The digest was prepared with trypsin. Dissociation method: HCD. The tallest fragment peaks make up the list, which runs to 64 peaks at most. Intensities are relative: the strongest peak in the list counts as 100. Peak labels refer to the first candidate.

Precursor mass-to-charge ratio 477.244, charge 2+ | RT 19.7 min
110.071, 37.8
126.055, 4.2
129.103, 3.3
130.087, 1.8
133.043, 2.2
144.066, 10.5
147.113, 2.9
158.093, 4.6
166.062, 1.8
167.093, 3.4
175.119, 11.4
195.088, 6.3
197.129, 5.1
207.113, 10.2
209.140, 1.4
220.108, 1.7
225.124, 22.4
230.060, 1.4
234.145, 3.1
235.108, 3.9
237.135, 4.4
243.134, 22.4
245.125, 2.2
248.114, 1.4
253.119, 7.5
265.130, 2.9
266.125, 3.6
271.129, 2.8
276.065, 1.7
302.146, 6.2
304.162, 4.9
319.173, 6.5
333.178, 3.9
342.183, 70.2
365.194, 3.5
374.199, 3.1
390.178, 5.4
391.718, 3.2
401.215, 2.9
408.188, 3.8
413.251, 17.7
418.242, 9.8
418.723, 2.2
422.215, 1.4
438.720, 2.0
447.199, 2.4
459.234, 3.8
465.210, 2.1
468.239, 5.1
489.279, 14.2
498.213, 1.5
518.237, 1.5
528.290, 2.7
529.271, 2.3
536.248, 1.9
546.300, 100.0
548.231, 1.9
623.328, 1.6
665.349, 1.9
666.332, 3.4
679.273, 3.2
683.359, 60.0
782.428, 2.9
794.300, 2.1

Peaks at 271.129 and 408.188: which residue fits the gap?
Difference 137.059, in line with histidine (H) (residue mass 137.059).

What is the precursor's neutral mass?
Evaluating 2 × (m/z − 1.00728) gives 952.473 Da.

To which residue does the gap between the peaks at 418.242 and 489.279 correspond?
The residue matching the gap of 71.037 is alanine (A), residue mass 71.037.

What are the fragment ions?
546.300: y6 | 342.183: y7(2+) | 683.359: y7 | 110.071: Imm-H | 243.134: a2 | 489.279: y5 | 175.119: y1 | 144.066: a1 | 418.242: y4 | 253.119: b2-18 | 319.173: y3 | 195.088: int(HG) | 302.146: y3-17 | 390.178: b3-18 | 468.239: parent-18(2+) | 158.093: y1-17 | 237.135: int(VH) | 333.178: y7-18(2+) | 408.188: b3 | 266.125: int(HGA) | 365.194: int(VHGA) | 167.093: int(HG-28) | 666.332: y7-17 | 391.718: y8(2+) | 782.428: y8 | 401.215: y4-17 | 271.129: b2 | 528.290: y6-18 | 447.199: b4-18 | 529.271: y6-17 | 245.125: y2-17 | 465.210: b4 | 536.248: b5 | 665.349: y7-18 | 518.237: b5-18 | 209.140: int(VH-28)

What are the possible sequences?
[+42.0106]-EVHGAVGSR
ID confidence: 0.99

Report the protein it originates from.
Myelin protein P0 (MPZ, P25189), residues 37 to 45.

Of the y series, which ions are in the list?
y1, y3, y4, y5, y6, y7 and y8.